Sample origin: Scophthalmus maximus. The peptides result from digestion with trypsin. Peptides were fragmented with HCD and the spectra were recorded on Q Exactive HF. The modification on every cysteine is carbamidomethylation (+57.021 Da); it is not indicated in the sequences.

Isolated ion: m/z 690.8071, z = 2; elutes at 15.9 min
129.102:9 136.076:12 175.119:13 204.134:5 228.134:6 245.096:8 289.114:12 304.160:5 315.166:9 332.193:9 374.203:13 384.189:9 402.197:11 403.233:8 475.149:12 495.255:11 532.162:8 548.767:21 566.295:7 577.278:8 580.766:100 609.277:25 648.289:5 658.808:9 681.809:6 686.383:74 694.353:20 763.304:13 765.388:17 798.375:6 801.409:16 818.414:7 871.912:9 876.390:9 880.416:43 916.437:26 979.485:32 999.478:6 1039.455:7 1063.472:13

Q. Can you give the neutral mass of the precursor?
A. Multiplying (m/z − 1.00728) by 2 gives a neutral mass of 1379.600 Da.

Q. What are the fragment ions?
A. 175.119 y1; 304.160 y2; 403.233 y3; 686.383 y6; 801.409 y7; 916.437 y8; 1063.472 y9; 580.766 y10(2+); 609.277 y11(2+); 999.478 y9-64; 548.767 y10-64(2+); 577.278 y11-64(2+); 658.808 precursor-64(2+); 681.809 precursor-18(2+); 245.096 PM(ox) internal; 475.149 PM(ox)DD internal; 136.076 immonium Y

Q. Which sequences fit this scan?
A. YGPM(ox)DDPSVVER, probability 99%